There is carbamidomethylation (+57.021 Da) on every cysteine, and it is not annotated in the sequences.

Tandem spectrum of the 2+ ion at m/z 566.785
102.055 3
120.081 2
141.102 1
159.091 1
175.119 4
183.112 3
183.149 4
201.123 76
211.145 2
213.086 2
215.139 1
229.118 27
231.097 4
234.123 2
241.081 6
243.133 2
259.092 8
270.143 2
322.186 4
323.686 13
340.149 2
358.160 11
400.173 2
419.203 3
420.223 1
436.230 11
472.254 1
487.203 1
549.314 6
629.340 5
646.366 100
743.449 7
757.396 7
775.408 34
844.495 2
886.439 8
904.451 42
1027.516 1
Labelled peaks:
- 102.055: imm(E)
- 120.081: imm(F)
- 175.119: y1
- 183.149: int(PI-28)
- 201.123: a2
- 211.145: int(PI)
- 215.139: int(LE-28)
- 229.118: b2
- 231.097: int(EE-28)
- 241.081: int(EE-18)
- 243.133: int(LE)
- 259.092: int(EE)
- 322.186: y2
- 323.686: y5^2+
- 340.149: b3-18
- 358.160: b3
- 419.203: y3-17
- 436.230: y3
- 472.254: int(PINF)
- 487.203: b4
- 549.314: y4
- 629.340: y5-17
- 646.366: y5
- 757.396: y6-18
- 775.408: y6
- 886.439: y7-18
- 904.451: y7
Putative peptide: DLEEPINFR
Confidence: firm, 99%
PTMs: none
Elemental formula: C50H77N13O17
Backbone bonds with an ion: 7 of 8
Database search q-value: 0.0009
Precursor neutral mass: 1131.555 Da

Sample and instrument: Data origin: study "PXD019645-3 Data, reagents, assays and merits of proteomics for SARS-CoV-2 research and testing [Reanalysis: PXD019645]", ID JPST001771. Sample details: material: cells. The protein sample was treated with trypsin for digestion. Instrument of acquisition: Orbitrap Fusion Lumos.